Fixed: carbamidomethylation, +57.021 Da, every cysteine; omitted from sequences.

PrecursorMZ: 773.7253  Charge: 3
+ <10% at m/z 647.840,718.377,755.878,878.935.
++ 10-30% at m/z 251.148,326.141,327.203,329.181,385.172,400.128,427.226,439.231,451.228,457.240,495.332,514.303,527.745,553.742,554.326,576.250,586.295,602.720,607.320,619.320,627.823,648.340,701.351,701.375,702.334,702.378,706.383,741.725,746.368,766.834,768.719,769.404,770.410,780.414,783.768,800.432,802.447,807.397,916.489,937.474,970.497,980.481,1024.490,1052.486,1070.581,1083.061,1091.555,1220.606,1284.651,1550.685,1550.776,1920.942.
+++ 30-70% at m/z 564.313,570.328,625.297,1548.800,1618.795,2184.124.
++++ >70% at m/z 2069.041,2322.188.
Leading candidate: HIEVQVFGDSHGNVVHLFER
Reliability: 0.99
Calculated monoisotopic mass: 2318.1556 Da | Error: -0.7 ppm | Bonds covered: 12 of 19 | Organism: Caulobacter vibrioides | Stretches of unproven order: V4-Q5, G8-D9, S10-H11, G12-V14, F18-R20
Fragment assignments: y18 2069.041, b15 1618.795, y4 564.313, b11++ 625.297, y17++ 970.497, b6 706.383, b5 607.320, y3 451.228, y6 800.432, y5 701.375, y9 1070.581, y19++ 1091.555, y19-NH3++ 1083.061, y14++ 807.397, b2 251.148, internal-VQV 327.203, b7++ 427.226, y11++ iso1 648.340, b13-NH3++ 702.334, y11++ 647.840

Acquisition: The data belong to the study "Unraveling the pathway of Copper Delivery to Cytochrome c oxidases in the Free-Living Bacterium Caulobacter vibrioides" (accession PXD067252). Taxonomy: Caulobacter vibrioides NA1000. Conditions of this sample: strain: NA1000; material: whole cells. Proteins were cut into peptides with trypsin. Mass spectrometer: timsTOF Pro.